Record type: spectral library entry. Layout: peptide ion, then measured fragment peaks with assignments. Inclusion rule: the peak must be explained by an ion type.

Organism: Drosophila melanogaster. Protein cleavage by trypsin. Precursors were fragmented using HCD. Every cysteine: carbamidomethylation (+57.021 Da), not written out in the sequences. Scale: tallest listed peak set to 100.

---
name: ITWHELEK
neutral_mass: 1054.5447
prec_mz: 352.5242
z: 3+
m_z: [129.103, 655.344, 110.072, 147.114, 197.129, 130.087, 159.093, 518.284, 509.239, 258.146, 389.241, 380.195, 328.176, 276.157, 187.145, 215.140, 362.185, 637.334, 425.195, 554.240, 102.056, 841.422, 471.740]
I: [100, 67, 63, 49, 36, 35, 24, 20, 19, 17, 14, 13, 12, 11, 11, 10, 10, 9, 9, 8, 8, 7, 6]
assignment: ["y1-H2O", "y5", "H immonium", "y1", "b2-H2O", "y1-NH3", "W immonium", "y4", "int HELE", "y2-H2O", "y3", "int HEL", "y5++", "y2", "a2", "b2", "int HEL-H2O", "y5-H2O", "int TWH", "int TWHE", "E immonium", "y6", "y7++"]
Estimated probability: 99%

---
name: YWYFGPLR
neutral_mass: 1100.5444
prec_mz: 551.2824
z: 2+
m_z: [752.413, 136.076, 322.156, 589.348, 442.279, 350.151, 159.092, 120.082, 938.494, 175.119, 425.251]
I: [100, 66, 39, 37, 27, 21, 17, 12, 11, 11, 10]
assignment: ["y6", "Y immonium", "a2", "y5", "y4", "b2", "W immonium", "F immonium", "y7", "y1", "y4-NH3"]
Estimated probability: 99%

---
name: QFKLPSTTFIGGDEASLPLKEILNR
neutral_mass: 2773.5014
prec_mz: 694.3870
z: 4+
m_z: [982.609, 806.443, 120.082, 862.985, 1182.728, 777.931, 644.375, 1095.693, 772.471, 491.808, 516.781, 1050.566, 515.332, 691.907, 903.499, 885.480, 627.386, 175.120, 1033.545, 936.518, 443.247, 230.078, 221.130, 500.289, 1253.760, 1032.554, 245.078, 402.248, 359.122, 591.867, 749.418, 517.316, 249.125, 248.141, 231.114, 525.787, 316.115, 339.240, 785.424, 289.163, 276.136, 797.936, 343.162, 965.579]
I: [100, 87, 62, 26, 17, 17, 13, 12, 11, 10, 10, 9, 9, 9, 9, 9, 8, 8, 7, 7, 7, 6, 6, 6, 6, 6, 6, 6, 6, 5, 5, 5, 5, 5, 4, 4, 4, 4, 4, 4, 4, 4, 4, 4]
assignment: ["y8", "y15++", "F immonium", "y16++", "y10", "y14++", "y5", "y9", "y6", "y8++", "b9-H2O++", "b9", "y4", "y12++", "b8", "b8-H2O", "y11++", "y1", "b9-NH3", "y17++", "b8-H2O++", "int GGD", "int TF-CO", "b4-NH3", "y11", "b9-H2O", "int DE", "y3", "int GGDE", "y10++", "y13++", "b4", "int TF", "a2", "int TF-H2O", "b9++", "int DEA", "int KLP", "b7-NH3", "y2", "b2", "y15-NH3++", "int IGGD", "y8-NH3"]
Estimated probability: 99%